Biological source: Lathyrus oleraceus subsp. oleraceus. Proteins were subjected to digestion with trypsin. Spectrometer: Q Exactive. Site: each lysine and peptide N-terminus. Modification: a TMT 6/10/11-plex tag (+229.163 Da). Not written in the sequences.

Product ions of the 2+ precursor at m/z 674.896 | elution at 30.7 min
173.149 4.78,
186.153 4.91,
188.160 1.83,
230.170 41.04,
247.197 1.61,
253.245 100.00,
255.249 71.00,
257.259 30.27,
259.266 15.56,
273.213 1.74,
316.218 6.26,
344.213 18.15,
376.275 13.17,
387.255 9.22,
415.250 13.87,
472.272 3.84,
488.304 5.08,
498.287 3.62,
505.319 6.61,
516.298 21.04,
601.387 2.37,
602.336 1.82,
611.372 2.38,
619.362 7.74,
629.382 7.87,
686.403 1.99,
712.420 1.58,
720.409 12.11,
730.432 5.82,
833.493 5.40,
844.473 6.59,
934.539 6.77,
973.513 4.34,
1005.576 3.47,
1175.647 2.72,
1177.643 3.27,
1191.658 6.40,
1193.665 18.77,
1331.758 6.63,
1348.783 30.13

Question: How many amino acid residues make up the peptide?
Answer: Residues: 8.

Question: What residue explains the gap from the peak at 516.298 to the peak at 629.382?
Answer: It works out to 113.084, which fits leucine or isoleucine (L/I) (residue mass 113.084).

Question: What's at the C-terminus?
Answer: Lysine, i.e. K.

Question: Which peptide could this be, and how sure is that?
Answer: NATLTNEK [firm, 99%]

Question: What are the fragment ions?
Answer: cleaved tag 230.17, precursor 1348.78, b3 516.30, b1 344.21, b2 415.25, y1 376.28, y4 720.41, a2 387.26, b4 629.38, y3 619.36, y6 934.54, y2 505.32, b6 844.47, a1 316.22, b5 730.43, y5 833.49, a3 488.30, b7 973.51, b3-H2O 498.29, y7 1005.58, b4-H2O 611.37, a4 601.39, y3-NH3 602.34, b5-H2O 712.42

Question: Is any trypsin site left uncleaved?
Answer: No missed sites.